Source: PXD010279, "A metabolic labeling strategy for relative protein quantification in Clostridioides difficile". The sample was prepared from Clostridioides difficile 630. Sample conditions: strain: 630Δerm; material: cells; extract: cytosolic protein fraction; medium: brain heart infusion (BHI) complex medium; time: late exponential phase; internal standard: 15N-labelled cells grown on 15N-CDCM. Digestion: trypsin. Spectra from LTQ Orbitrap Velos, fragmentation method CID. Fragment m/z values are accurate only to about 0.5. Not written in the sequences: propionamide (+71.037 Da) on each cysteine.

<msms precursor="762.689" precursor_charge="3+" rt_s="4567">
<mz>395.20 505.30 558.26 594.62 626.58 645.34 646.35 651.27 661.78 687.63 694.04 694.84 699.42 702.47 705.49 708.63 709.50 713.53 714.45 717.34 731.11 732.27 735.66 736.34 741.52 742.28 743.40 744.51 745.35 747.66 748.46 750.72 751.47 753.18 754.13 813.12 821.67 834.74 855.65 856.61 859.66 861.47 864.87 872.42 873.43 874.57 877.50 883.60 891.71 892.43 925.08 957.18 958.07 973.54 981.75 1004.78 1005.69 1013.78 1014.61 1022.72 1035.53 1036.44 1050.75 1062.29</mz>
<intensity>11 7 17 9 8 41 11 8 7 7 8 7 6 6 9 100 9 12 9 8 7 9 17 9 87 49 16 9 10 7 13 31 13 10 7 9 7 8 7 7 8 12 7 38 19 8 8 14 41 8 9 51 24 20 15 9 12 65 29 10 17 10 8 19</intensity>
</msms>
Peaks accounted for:
395.20 y(3) +YGR
558.26 y(4) +Y
645.34 y(5) +S
872.42 y(7) +LN
1035.53 y(8) +Y
713.53 y(11)^2 +KDM[+15.9949]
891.71 y(14)^2 +NEI
957.18 y(15)^2 +M
1013.78 y(16)^2 +L
1062.29 y(17)^2 +P
708.63 y(17)^3
505.30 b(4)
748.46 b(6) +NE
861.47 b(7) +I
626.58 b(10)^2 +KDM[+15.9949]
821.67 b(13)^2 +YLN
864.87 b(14)^2 +S
646.35 y(5) 13C
873.43 y(7) 13C
1036.44 y(8) 13C
Putative peptide: YPLMNEIKDM[+15.9949]YLNSYYGR
How sure: 0.90
Next best: YPLM[+15.9949]NEIKDMYLNSYYGR (0.10)
Modifications: oxidation on M10
Molecular formula: C103H152N24O31S2
Monoisotopic mass: 2285.0497 Da
Explained intensity: 46%
Cleavages seen: 11 of 17
Species: Clostridioides difficile
Observed mass: 2285.045 Da
Residues the ladder does not order: N5-E6, K8-M10, L12-N13, Y16-R18